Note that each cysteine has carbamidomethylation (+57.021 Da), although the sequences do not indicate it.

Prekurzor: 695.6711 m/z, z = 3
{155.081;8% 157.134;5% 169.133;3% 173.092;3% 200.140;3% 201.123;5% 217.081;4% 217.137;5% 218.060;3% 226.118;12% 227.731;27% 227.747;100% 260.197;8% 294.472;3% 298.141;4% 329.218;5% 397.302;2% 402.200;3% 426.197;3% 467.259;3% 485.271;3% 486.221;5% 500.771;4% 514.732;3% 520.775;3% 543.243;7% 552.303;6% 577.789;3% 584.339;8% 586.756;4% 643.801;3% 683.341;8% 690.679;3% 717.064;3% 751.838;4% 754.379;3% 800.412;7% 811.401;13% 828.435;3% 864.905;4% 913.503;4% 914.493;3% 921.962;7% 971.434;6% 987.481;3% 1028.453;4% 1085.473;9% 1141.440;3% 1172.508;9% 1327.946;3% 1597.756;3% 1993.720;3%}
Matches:
* ATAIQVTDISGGCGAMYEIK, 0.99
Mods: only the fixed ones
Molecular formula: C88H145N23O31S2
Bonds covered: 14 of 19
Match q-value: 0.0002
Neutral mass: 2083.991 Da
Residues the ladder does not order: A1-T2, A3-I4, T7-D8, Y17-E18, I19-K20
Fragment ions:
b2-18	155.081
b2	173.092
b3-18	226.118
y2	260.197
b5-18	467.259
b5	485.271
y8^2+	486.221
y9^2+	514.732
y10^2+	543.243
y4	552.303
b6	584.339
y11^2+	586.756
y5	683.341
y6	754.379
b8	800.412
y7	811.401
y16^2+	864.905
b9	913.503
y8	971.434
y9	1028.453
y10	1085.473
y11	1172.508

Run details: The sample was digested using trypsin. Frag. method: HCD.